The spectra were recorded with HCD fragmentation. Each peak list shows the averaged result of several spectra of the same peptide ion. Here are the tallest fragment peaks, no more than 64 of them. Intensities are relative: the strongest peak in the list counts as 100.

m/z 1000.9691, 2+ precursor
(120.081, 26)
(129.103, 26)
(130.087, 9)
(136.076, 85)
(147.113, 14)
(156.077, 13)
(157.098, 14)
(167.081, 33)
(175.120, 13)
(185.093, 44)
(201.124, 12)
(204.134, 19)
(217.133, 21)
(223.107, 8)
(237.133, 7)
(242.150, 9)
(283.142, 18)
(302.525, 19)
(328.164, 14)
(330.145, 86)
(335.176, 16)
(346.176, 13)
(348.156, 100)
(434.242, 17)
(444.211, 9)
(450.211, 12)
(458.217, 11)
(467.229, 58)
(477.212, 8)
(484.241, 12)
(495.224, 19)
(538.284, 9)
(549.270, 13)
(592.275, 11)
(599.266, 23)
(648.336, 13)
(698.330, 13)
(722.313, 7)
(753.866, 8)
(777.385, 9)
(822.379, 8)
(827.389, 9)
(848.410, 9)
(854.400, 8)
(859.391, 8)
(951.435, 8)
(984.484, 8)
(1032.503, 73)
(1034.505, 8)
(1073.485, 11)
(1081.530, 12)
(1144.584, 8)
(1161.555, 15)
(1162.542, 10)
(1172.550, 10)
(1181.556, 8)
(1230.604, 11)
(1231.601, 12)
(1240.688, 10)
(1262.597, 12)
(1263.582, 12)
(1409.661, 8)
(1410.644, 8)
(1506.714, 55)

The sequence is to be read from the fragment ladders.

Precursor m/z = 1000.9691, charge = 2+, neutral mass = 1999.924 Da.

With water plus a proton (19.018) as the starting point, the y ladder from the C-terminus reads:
y1 147.113: +128.095 = K
y2 204.134: +57.021 = G
y3 335.176: +131.042 = M
y4 434.242: +99.066 = V
y5 549.270: +115.028 = D
y6 648.336: +99.066 = V
y7 777.385: +129.049 = E
y8 848.410: +71.025 = A
y10 1032.503: +184.093 = a gap consistent with P + S
y11 1161.555: +129.052 = E
y12 1262.597: +101.042 = T
y13 1409.661: +147.064 = F
y14 1506.714: +97.053 = P
Between the last y ion and the whole peptide (MH+): 494.22 = a gap (residues unknown)

Here is the b series, read from the N-terminus and starting from a proton (1.007):
b2 185.093: +184.086 = a gap consistent with P + S
b3 348.156: +163.063 = Y
b4 495.224: +147.068 = F
b5 592.275: +97.051 = P

These steps get as far as [184.086]YFPFTE[184.093]AEVDVMGK, leaving the gaps open.

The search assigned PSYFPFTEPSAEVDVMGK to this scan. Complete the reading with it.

184.086 Da is PS, whose residues add up to 184.085.
184.093 Da is PS, whose residues add up to 184.085.
The peptide's calculated mass is 1999.924 Da.

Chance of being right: 99%
Ion assignments:
mz,ion
348.156,b3
330.145,b3-H2O
136.076,immonium Y
1032.503,y10
467.229,a4
1506.714,y14
185.093,b2
167.081,b2-H2O
120.081,immonium F
129.103,y1-H2O
599.266,internal PSAEVD
495.224,b4
204.134,y2
434.242,y4
335.176,y3
1161.555,y11
328.164,internal PFT-H2O
157.098,a2
147.113,y1
549.270,y5
346.176,internal PFT
648.336,y6
1263.582,y12 13C
1262.597,y12
484.241,internal PSAEV
592.275,b5
1162.542,y11 13C
777.385,y7
848.410,y8
130.087,y1-NH3
827.389,y15++
477.212,b4-H2O
951.435,b8-H2O
753.866,y14++
822.379,b7-H2O
1409.661,y13
1410.644,y13 13C